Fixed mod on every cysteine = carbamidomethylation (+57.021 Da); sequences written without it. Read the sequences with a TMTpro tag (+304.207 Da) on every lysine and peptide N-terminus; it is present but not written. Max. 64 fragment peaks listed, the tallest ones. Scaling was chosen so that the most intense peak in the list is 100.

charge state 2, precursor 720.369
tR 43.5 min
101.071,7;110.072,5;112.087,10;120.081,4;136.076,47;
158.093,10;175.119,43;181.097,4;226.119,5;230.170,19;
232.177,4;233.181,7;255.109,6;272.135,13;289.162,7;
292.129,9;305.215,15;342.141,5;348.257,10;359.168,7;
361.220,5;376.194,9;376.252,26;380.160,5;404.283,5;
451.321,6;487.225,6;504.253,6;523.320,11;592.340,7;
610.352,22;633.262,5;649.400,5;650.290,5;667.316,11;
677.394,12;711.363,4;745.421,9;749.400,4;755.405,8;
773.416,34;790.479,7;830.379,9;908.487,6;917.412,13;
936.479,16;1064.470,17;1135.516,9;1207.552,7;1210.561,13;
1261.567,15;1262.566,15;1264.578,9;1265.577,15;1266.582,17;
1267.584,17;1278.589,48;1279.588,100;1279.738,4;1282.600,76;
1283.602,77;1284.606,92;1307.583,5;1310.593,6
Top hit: AFSYYQSNR (0.99)
Calculated mass: 1438.7166 Da | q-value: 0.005 | From protein: Endoplasmic reticulum transmembrane helix translocase (ATP13A1, Q9HD20) | Position in protein: 199-207 | Precursor neutral mass: 1438.723 Da | Order not fixed by the main ion series: none
What each peak is:
- 175.119: y(1) +R
- 289.162: y(2) +N
- 376.194: y(3) +S
- 504.253: y(4) +Q
- 667.316: y(5) +Y
- 830.379: y(6) +Y
- 917.412: y(7) +S
- 376.252: b(1) +A
- 523.320: b(2) +F
- 610.352: b(3) +S
- 773.416: b(4) +Y
- 936.479: b(5) +Y
- 158.093: y(1)-NH3
- 272.135: y(2)-NH3
- 359.168: y(3)-NH3
- 487.225: y(4)-NH3
- 650.290: y(5)-NH3
- 592.340: b(3)-H2O
- 755.405: b(4)-H2O
- 348.257: a(1)
- 745.421: a(4)
- 908.487: a(5)
- 711.363: p-H2O++
- 101.071: imm(Q)
- 112.087: imm(R-NH3)
- 120.081: imm(F)
- 136.076: imm(Y)
- 305.215: tag ion

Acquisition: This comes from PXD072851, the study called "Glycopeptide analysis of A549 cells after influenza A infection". Recorded for this sample: organism: Homo sapiens; influenza A virus; strain: A549; material: cells; fraction: F14. Proteins were cut into peptides with trypsin. Peptides were fragmented with HCD.